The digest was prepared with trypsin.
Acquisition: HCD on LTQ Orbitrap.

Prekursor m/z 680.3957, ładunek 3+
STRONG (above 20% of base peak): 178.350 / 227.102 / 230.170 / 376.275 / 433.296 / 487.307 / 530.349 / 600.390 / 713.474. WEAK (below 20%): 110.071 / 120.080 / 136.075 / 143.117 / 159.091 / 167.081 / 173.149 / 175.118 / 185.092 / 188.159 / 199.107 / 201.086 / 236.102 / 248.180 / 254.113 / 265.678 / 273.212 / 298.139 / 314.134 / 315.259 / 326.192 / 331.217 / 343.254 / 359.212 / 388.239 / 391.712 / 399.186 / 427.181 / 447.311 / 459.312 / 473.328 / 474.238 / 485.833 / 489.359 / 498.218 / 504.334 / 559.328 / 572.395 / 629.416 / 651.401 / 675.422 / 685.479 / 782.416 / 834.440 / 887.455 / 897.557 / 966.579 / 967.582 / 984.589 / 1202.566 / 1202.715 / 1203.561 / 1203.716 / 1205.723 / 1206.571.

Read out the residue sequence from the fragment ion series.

Neutral mass 2038.165 Da (precursor m/z 680.3957, 3+).

y ladder (C-terminus first), start = water + proton (19.018):
y1 376.275: +357.257 = K(+229.16)
y2 433.296: +57.021 = G
y3 530.349: +97.053 = P
y4 629.416: +99.067 = V
MH+ - last y ion: 1409.76 = residues left unassigned

Reading from the N-terminal end, the b series starts at a proton (1.007):
b1 331.217: +330.210 = T with the terminal +229.16
b2 388.239: +57.022 = G
b3 487.307: +99.068 = V
b4 600.390: +113.083 = L/I
b5 713.474: +113.084 = L/I
b7 897.557: +184.083 = perhaps P + S (order unknown)
b8 984.589: +87.032 = S

Across the two ladders, b 984.589 to the complement of y 629.416: 426.17 = residues left unassigned

Together the steps give (tmt)-TGVLL{184.083}S{426.17}VPGK(tmt), with each open stretch written as its mass. Any L could be I.

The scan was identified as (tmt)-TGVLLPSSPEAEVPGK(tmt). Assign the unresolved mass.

184.083 Da is PS, whose residues add up to 184.085.
426.17 Da is PEAE, whose residues add up to 426.175.
Its calculated mass is 2038.172 Da, and the precursor gives 2038.165.

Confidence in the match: 0.99
Peaks accounted for:
- 167.081: internal PS-H2O
- 185.092: internal PS
- 199.107: internal PE-CO
- 201.086: internal EA
- 227.102: internal PE
- 230.170: intact tag
- 265.678: y3++
- 298.139: internal PEA
- 314.134: internal SPE
- 331.217: b1+
- 376.275: y1+
- 388.239: b2+
- 427.181: internal PEAE
- 433.296: y2+
- 459.312: a3+
- 487.307: b3+
- 498.218: internal PSSPE
- 530.349: y3+
- 572.395: a4+
- 600.390: b4+
- 629.416: y4+
- 685.479: a5+
- 713.474: b5+
- 897.557: b7+
- 966.579: b8-H2O+
- 967.582: b8-H2O+ M+1
- 984.589: b8+